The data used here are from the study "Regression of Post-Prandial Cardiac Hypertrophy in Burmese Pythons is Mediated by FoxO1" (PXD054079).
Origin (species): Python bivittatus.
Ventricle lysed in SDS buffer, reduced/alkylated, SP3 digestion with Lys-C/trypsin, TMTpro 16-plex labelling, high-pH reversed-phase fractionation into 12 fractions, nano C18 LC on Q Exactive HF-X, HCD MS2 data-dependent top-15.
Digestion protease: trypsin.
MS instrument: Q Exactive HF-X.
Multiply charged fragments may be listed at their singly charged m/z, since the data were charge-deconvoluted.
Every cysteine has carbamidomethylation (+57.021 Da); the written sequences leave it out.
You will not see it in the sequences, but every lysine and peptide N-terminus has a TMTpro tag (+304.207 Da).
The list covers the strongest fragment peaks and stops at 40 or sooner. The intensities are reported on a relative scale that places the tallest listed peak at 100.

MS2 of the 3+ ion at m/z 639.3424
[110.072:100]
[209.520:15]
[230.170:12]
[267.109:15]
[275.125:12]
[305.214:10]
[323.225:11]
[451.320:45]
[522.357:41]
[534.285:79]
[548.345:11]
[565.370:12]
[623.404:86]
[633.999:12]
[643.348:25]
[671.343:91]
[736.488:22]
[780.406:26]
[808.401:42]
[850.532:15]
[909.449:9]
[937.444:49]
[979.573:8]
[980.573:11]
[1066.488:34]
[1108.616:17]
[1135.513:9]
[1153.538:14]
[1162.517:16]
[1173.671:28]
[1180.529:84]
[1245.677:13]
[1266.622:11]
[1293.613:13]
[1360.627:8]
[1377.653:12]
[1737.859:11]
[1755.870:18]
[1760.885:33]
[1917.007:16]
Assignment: NN(+0.98)HHEENITAK
Match confidence: 0.70
Other candidates: N(+0.98)NHHEENITAK (0.25)
The fragments leave the site open.
Species: Python bivittatus
Matched peaks (first sequence):
451.320	y(1)
522.357	y(2)
623.404	y(3)
736.488	y(4)
850.532	y(5)
979.573	y(6)
1108.616	y(7)
1245.677	y(8)
534.285	b(2)
671.343	b(3)
808.401	b(4)
937.444	b(5)
1066.488	b(6)
1180.529	b(7)
1293.613	b(8)
1162.517	b(7)-H2O
643.348	a(3)
780.406	a(4)
909.449	a(5)
267.109	int. HE
275.125	int. HH
110.072	Imm-H
305.214	tag ion